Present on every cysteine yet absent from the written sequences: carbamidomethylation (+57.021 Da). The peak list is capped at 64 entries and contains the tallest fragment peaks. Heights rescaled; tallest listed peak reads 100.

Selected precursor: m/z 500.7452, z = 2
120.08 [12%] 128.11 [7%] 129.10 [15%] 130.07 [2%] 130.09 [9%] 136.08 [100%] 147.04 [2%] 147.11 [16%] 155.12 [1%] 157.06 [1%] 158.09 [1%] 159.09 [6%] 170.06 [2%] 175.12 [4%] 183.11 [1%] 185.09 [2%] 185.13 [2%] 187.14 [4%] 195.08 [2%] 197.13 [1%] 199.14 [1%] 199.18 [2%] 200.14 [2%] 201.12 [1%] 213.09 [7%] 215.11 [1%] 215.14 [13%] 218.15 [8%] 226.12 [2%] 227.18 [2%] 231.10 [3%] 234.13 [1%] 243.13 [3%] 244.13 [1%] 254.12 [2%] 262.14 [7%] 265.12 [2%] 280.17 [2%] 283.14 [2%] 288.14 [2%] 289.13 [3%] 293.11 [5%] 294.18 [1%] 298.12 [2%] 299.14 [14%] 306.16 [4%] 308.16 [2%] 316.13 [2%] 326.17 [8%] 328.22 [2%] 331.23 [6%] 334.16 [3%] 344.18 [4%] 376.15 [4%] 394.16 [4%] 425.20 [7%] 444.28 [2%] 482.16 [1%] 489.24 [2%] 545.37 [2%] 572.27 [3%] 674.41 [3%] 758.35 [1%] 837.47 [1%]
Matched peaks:
120.08 → imm. F
129.10 → y1-H2O
130.09 → y1-NH3
136.08 → imm. Y
147.11 → y1
159.09 → imm. W
215.14 → a2
243.13 → b2
244.13 → y2-H2O
262.14 → y2
288.14 → int(EW-CO)
298.12 → int(EW-H2O)
306.16 → int(WF-CO)
316.13 → int(EW)
334.16 → int(WF)
425.20 → y3
572.27 → y4
758.35 → y5
Proposed sequence: IEWFYDK
P(correct): 99%
PTMs: none; Matched intensity: 60%; Residues whose order the peaks leave open: I1-E2

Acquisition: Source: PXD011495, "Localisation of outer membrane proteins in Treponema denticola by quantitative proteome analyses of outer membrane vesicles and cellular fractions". The sample was obtained from Treponema denticola ATCC 35405. Experimental condition: strain: ATCC 35405. The sample was digested using trypsin. Instrument used: Q Exactive. Fragmentation used: HCD.